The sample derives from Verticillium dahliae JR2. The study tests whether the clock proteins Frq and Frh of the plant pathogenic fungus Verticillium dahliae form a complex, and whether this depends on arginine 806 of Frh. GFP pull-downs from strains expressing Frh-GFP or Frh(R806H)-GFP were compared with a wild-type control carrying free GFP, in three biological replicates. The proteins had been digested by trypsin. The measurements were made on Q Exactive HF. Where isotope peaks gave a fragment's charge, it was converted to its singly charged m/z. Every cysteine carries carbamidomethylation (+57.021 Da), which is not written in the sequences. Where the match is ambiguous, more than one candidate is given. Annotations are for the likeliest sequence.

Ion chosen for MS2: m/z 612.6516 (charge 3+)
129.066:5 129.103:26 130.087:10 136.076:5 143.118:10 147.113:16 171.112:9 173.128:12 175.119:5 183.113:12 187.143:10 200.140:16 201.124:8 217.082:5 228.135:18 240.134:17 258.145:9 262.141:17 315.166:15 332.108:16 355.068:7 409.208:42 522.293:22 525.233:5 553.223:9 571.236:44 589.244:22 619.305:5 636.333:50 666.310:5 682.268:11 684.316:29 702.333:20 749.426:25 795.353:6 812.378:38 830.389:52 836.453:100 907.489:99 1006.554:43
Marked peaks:
m/z 147.113: y1
m/z 262.141: y2
m/z 409.208: y3
m/z 522.293: y4
m/z 636.333: y5
m/z 749.426: y6
m/z 836.453: y7
m/z 907.489: y8
m/z 1006.554: y9
m/z 258.145: b2
m/z 589.244: b5
m/z 702.333: b6
m/z 830.389: b7
m/z 129.103: y1-H2O
m/z 130.087: y1-NH3
m/z 619.305: y5-NH3
m/z 240.134: b2-H2O
m/z 571.236: b5-H2O
m/z 684.316: b6-H2O
m/z 812.378: b7-H2O
m/z 143.118: internal-VA-CO
m/z 171.112: internal-VA
m/z 173.128: internal-SL-CO
m/z 183.113: internal-SL-H2O
m/z 200.140: internal-QV-CO
m/z 201.124: internal-SL
m/z 217.082: internal-TD
m/z 228.135: internal-QV
m/z 315.166: internal-SLN
m/z 332.108: internal-TDD
Sequences that fit:
  EKTDDLQVASLNLFDK (0.99)
PTMs: none; Chemical formula: C80H130N20O29; Theoretical neutral mass: 1834.9313 Da; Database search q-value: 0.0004; Taxon: Verticillium dahliae; Precursor neutral mass: 1834.933 Da